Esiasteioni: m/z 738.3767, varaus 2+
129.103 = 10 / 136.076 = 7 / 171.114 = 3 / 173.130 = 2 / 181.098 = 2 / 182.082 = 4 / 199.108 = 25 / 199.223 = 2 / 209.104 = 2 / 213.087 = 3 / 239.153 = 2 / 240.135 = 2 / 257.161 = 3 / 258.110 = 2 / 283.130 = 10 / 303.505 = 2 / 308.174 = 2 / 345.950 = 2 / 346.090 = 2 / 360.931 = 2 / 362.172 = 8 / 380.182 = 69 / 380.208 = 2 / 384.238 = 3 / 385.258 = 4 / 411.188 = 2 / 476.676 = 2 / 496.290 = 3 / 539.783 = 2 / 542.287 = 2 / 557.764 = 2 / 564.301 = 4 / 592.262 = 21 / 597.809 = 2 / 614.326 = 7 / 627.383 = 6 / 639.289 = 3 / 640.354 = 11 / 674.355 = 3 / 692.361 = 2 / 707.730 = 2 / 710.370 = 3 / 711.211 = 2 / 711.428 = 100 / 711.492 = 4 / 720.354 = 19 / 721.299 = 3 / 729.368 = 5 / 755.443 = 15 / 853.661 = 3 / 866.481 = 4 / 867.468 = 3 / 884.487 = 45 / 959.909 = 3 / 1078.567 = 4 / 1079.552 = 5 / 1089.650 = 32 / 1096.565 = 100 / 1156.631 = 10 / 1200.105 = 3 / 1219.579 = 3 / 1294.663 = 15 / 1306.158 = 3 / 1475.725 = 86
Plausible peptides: {"KQKEIQEPDPTY": "good"}
Mods: none | Chemical formula: C65H102N16O23 | Calculated monoisotopic mass: 1474.7304 Da | Matched intensity: 53% | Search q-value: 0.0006 | Protein: SWI/SNF-related matrix-associated actin-dependent regulator of chromatin subfamily A member 5 (SMARCA5, O60264) | Species: Homo sapiens | Neutral mass: 1474.739 Da
Fragment assignments:
129.103 = 10 ? / 136.076 = 7 Imm-Y / 171.114 = 3 internal PT-CO / 173.130 = 2 ? / 181.098 = 2 internal PT-H2O / 182.082 = 4 y1 / 199.108 = 25 internal PT / 199.223 = 2 ? / 209.104 = 2 ? / 213.087 = 3 internal PD / 239.153 = 2 b2-H2O / 240.135 = 2 b2-NH3 / 257.161 = 3 b2 / 258.110 = 2 internal QE / 283.130 = 10 y2 / 303.505 = 2 ? / 308.174 = 2 ? / 345.950 = 2 ? / 346.090 = 2 ? / 360.931 = 2 ? / 362.172 = 8 y3-H2O / 380.182 = 69 y3 / 380.208 = 2 ? / 384.238 = 3 ? / 385.258 = 4 b3 / 411.188 = 2 internal PDPT / 476.676 = 2 ? / 496.290 = 3 b4-H2O / 539.783 = 2 b9-H2O²⁺ / 542.287 = 2 ? / 557.764 = 2 ? / 564.301 = 4 ? / 592.262 = 21 y5 / 597.809 = 2 ? / 614.326 = 7 ? / 627.383 = 6 b5 / 639.289 = 3 ? / 640.354 = 11 ? / 674.355 = 3 ? / 692.361 = 2 ? / 707.730 = 2 ? / 710.370 = 3 ? / 711.211 = 2 ? / 711.428 = 100 ? / 711.492 = 4 ? / 720.354 = 19 ? / 721.299 = 3 y6 / 729.368 = 5 precursor-H2O²⁺ / 755.443 = 15 b6 / 853.661 = 3 ? / 866.481 = 4 b7-H2O / 867.468 = 3 b7-NH3 / 884.487 = 45 b7 / 959.909 = 3 ? / 1078.567 = 4 b9-H2O / 1079.552 = 5 b9-NH3 / 1089.650 = 32 ? / 1096.565 = 100 b9 / 1156.631 = 10 ? / 1200.105 = 3 ? / 1219.579 = 3 y10 / 1294.663 = 15 b11 / 1306.158 = 3 ? / 1475.725 = 86 ?

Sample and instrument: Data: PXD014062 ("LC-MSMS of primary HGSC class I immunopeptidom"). Source species: Homo sapiens. Sample conditions: material: ovarian tumor tissue; clinical group: high-grade serous ovarian carcinoma; extract: MHC class I immunoprecipitated peptides (W6/32). These are peptides measured without any protease digest. Spectra were acquired on Q Exactive HF.